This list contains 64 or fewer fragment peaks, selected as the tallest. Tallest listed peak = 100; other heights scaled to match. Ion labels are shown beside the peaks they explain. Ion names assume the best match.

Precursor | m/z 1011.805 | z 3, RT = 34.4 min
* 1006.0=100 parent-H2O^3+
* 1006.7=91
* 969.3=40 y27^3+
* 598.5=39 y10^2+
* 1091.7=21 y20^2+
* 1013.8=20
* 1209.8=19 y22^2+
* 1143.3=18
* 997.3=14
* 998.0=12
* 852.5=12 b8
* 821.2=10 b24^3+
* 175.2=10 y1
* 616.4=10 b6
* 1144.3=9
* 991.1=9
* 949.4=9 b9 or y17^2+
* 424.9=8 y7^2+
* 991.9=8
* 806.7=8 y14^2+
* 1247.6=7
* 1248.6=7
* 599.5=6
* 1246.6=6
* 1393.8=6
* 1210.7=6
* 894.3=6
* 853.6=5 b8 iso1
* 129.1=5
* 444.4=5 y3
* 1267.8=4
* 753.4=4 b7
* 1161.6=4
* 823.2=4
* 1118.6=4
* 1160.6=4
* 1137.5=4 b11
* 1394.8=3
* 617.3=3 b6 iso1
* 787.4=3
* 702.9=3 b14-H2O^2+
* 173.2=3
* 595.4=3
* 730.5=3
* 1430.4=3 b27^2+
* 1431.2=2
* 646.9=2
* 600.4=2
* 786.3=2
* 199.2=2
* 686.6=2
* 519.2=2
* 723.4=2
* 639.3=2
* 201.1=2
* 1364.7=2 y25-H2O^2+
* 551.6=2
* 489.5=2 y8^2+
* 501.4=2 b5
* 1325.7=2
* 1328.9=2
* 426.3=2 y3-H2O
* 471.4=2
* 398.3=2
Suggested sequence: EGTGRDHVPSTPTSPFGDSMESSTELRR
Conf.: very high, 99%
Next best: none in contention
Molecular formula: C124H197N39O48S
Matched intensity: 52%
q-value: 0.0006
From protein: Microtubule cross-linking factor 1 (Mtcl1, Q3UHU5)
Residues: 601-628
Organism: Mus musculus
Neutral mass: 3032.393 Da
Order taken from the database: G2-R5, P9-T11, P12-S14, P15-D18, S19-M20, S22-T24, L26-R27

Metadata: organism=Mus musculus. The sample: strain: TX1072 female embryonic stem cell line or derived clone; material: embryonic stem cell nuclear extract; extract: anti-FLAG immunoprecipitation, on-bead digest. Digestion: trypsin. Fragmentation was carried out by HCD, with Orbitrap Fusion as the instrument. Fragment m/z values are accurate only to about 0.5.